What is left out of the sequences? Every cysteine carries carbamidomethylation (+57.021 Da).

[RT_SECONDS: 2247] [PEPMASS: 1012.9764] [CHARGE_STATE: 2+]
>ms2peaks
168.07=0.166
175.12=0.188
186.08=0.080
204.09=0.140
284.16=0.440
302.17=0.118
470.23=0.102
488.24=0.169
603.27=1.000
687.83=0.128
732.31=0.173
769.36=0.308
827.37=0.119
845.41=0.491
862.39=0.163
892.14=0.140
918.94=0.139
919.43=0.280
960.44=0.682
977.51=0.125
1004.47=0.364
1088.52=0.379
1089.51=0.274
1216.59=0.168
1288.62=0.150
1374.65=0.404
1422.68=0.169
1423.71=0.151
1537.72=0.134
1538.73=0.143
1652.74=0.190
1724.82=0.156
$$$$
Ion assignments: 603.27 -> y5, 960.44 -> y8, 845.41 -> y7, 284.16 -> b3-H2O, 1374.65 -> y12, 1088.52 -> y9, 1004.47 -> precursor-NH3^2+, 769.36 -> y13^2+, 919.43 -> b9-H2O, 1652.74 -> y14, 175.12 -> y1, 732.31 -> y6, 1422.68 -> b13, 488.24 -> b5, 1216.59 -> y10, 862.39 -> y15^2+, 1538.73 -> y13 isotope, 918.94 -> y16^2+, 1537.72 -> y13, 687.83 -> y12^2+, 302.17 -> b3, 470.23 -> b5-H2O
First choice: STLADYSAQKDLEPESDR (confident, 99%)
PTMs: none | Formula: C84H133N23O35 | Matched intensity: 81% | Cleavages seen: 12 of 17 | Source protein: Apoptotic chromatin condensation inducer in the nucleus (ACIN1, Q9UKV3) | Position in protein: 507-524 | Taxon: Homo sapiens | Precursor neutral mass: 2023.938 Da | Order not shown by the fragments: S1-T2, S7-A8, P14-D17

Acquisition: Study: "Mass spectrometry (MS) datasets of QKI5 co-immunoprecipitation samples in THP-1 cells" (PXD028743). This one is from Homo sapiens. The sample: strain: THP-1; material: nuclear lysate; treatment: anti-QKI5 immunoprecipitation. The protein sample was treated with trypsin for digestion. MS instrument: Q Exactive | fragmentation: HCD.